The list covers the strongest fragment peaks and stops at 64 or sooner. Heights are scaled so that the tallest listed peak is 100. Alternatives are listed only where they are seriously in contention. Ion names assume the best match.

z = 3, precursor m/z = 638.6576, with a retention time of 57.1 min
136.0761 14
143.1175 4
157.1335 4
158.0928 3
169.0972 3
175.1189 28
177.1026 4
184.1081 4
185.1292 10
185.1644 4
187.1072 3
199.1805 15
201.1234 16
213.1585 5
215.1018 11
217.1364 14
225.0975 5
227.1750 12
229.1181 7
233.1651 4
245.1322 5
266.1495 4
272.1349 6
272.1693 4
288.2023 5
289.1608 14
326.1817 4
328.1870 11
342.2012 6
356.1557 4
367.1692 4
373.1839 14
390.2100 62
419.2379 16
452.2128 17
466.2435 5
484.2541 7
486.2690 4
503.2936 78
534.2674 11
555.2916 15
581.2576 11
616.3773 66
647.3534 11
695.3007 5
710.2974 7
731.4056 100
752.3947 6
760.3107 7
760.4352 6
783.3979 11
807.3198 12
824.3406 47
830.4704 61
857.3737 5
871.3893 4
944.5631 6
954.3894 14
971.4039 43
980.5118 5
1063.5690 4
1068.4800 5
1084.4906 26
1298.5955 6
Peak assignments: 158.09: y(1)-NH3; 169.10: PA internal; 175.12: y(1); 184.11: a(2); 185.16: LV-CO internal; 187.11: VD-CO internal; 199.18: LI-CO internal; 201.12: DL-CO internal; 213.16: LV internal; 215.10: VD internal; 227.18: LI internal; 229.12: DL internal; 266.15: PPA internal; 272.13: y(2)-NH3; 289.16: y(2); 328.19: LVD internal; 342.20: DLI internal; 373.18: y(3)-NH3; 390.21: y(3); 452.21: PPAGE internal; 486.27: y(4)-NH3; 503.29: y(4); 581.26: PPAGEE internal; 616.38: y(5); 695.30: b(7); 731.41: y(6); 807.32: b(8)-NH3; 824.34: b(8); 830.47: y(7); 954.39: b(9)-NH3; 971.40: b(9); 1084.49: b(10); 1298.60: b(12)
Peptide candidates:
* NPPAGEEEFLVDLITNR, secure, 99%
Mods: none
Elemental formula: C84H132N22O29
Calculated monoisotopic mass: 1912.9531 Da
Error: -1.1 ppm
Explained intensity: 77%
Bonds covered: 10 of 16
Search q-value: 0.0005
Measured neutral mass: 1912.951 Da
Residues whose order the peaks leave open: N1-E7

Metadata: The proteins were cleaved with trypsin. MS instrument: Q Exactive.